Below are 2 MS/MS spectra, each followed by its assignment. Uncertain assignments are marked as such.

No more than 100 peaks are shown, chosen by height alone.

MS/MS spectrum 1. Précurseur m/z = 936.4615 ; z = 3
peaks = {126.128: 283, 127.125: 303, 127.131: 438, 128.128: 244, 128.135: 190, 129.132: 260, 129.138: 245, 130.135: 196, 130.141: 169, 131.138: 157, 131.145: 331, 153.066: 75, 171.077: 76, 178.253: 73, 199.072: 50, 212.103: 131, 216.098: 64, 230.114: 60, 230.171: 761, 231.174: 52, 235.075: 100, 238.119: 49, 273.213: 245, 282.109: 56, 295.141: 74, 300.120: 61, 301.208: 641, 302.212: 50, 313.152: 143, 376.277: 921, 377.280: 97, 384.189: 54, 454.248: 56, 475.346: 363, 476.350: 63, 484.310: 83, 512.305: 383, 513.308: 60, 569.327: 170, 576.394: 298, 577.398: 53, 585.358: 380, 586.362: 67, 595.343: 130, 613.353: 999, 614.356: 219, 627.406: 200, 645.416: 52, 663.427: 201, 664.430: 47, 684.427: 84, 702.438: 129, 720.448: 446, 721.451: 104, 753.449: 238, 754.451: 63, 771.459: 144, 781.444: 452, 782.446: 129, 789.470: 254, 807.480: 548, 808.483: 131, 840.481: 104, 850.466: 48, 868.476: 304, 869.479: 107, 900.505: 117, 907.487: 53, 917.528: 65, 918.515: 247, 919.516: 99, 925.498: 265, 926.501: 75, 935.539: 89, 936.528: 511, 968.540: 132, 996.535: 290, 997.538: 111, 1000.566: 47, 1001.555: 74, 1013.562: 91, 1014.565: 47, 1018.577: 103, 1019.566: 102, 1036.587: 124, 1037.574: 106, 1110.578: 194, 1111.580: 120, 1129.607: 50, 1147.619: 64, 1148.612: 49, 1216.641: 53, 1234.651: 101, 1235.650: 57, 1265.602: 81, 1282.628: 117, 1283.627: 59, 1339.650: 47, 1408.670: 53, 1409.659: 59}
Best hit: (tmt)-APNTPASGANGDGSM(ox)SQ(-nh3)TQSGSTVK(tmt)
Probability: 55%
Could also be: (tmt)-APNTPASGANGDGSM(ox)SQTQ(-nh3)SGSTVK(tmt) (prob. 15%)
Localization is not certain.
Peak labels under the best match: 126.128 [tag reporter]; 127.125 [tag reporter]; 127.131 [tag reporter]; 128.128 [tag reporter]; 128.135 [tag reporter]; 129.132 [tag reporter]; 129.138 [tag reporter]; 130.135 [tag reporter]; 130.141 [tag reporter]; 131.138 [tag reporter]; 131.145 [tag reporter]; 171.077 [int. SQ(-nh3)-CO]; 199.072 [int. SQ(-nh3)]; 212.103 [int. PN]; 216.098 [int. NT]; 230.114 [int. TQ]; 230.171 [tag ion]; 231.174 [tag ion M+1]; 235.075 [int. SM(ox)]; 273.213 [a1+]; 282.109 [int. SQ(-nh3)T-H2O]; 295.141 [int. PNT-H2O]; 300.120 [int. SQ(-nh3)T]; 301.208 [b1+]; 302.212 [b1+ M+1]; 313.152 [int. PNT]; 376.277 [y1+]; 377.280 [y1+ M+1]; 384.189 [int. NTPA]; 475.346 [y2+]; 476.350 [y2+ M+1]; 484.310 [a3+]; 512.305 [b3+]; 513.308 [b3+ M+1]; 576.394 [y3+]; 577.398 [y3+ M+1]; 585.358 [a4+]; 586.362 [a4+ M+1]; 595.343 [b4-H2O+]; 613.353 [b4+]; 614.356 [b4+ M+1]; 645.416 [y4-H2O+]; 663.427 [y4+]; 664.430 [y4+ M+1]; 702.438 [y5-H2O+]; 720.448 [y5+]; 721.451 [y5+ M+1]; 753.449 [a6+]; 754.451 [a6+ M+1]; 781.444 [b6+]; 782.446 [b6+ M+1]; 789.470 [y6-H2O+]; 807.480 [y6+]; 808.483 [y6+ M+1]; 840.481 [a7+]; 850.466 [b7-H2O+]; 868.476 [b7+]; 869.479 [b7+ M+1]; 907.487 [b8-H2O+]; 917.528 [y7-H2O+]; 918.515 [y7-NH3+]; 919.516 [y7-NH3+ M+1]; 925.498 [b8+]; 926.501 [b8+ M+1]; 968.540 [a9+]; 996.535 [b9+]; 997.538 [b9+ M+1]; 1018.577 [y8-H2O+]; 1019.566 [y8-NH3+]; 1036.587 [y8+]; 1110.578 [b10+]; 1111.580 [b10+ M+1]; 1129.607 [y9-H2O+]; 1147.619 [y9+]; 1216.641 [y10-H2O+]; 1234.651 [y10+]; 1235.650 [y10+ M+1]; 1265.602 [b12-NH3+]; 1282.628 [b12+]; 1283.627 [b12+ M+1]; 1339.650 [b13+]; 1408.670 [b14-H2O+]; 1409.659 [b14-NH3+]

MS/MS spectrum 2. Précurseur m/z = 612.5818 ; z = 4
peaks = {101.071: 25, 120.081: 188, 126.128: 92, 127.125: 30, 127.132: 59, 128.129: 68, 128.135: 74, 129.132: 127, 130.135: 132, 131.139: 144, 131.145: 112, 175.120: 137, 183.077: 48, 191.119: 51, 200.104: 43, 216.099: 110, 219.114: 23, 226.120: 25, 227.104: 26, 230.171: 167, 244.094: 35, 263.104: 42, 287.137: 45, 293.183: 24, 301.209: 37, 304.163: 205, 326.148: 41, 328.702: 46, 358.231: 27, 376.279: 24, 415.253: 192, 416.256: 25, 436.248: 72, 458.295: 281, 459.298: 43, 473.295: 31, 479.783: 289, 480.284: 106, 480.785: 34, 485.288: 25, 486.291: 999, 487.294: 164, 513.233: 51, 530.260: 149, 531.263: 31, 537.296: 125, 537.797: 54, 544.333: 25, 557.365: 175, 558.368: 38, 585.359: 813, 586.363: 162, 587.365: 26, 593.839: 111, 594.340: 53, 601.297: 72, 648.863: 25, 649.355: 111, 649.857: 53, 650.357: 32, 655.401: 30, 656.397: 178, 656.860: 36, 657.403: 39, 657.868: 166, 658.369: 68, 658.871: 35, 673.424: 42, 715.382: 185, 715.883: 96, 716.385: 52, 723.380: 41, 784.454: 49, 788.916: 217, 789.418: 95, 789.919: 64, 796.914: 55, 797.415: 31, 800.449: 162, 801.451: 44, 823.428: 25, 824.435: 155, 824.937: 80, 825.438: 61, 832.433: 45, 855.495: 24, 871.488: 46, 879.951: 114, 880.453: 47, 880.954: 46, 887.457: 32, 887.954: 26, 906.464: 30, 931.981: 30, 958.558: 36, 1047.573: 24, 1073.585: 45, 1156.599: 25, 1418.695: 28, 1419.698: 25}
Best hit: none found

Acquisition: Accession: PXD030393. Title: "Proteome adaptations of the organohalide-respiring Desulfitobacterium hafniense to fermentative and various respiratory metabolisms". Sample species: Desulfitobacterium hafniense DCB-2. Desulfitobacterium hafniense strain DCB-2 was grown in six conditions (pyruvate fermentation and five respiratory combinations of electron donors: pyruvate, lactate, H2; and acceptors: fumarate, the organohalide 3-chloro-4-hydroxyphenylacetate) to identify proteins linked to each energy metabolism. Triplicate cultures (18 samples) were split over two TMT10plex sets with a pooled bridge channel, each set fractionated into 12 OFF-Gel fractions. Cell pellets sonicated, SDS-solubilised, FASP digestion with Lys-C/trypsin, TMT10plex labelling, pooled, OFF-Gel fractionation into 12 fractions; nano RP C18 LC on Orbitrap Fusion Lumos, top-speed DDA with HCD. Conditions of this sample: strain: DCB-2; material: cells; extract: OFF-Gel peptide fraction; fraction: 02. The peptides come from proteins digested with trypsin. Spectra were acquired by HCD fragmentation; the instrument was Orbitrap Fusion Lumos.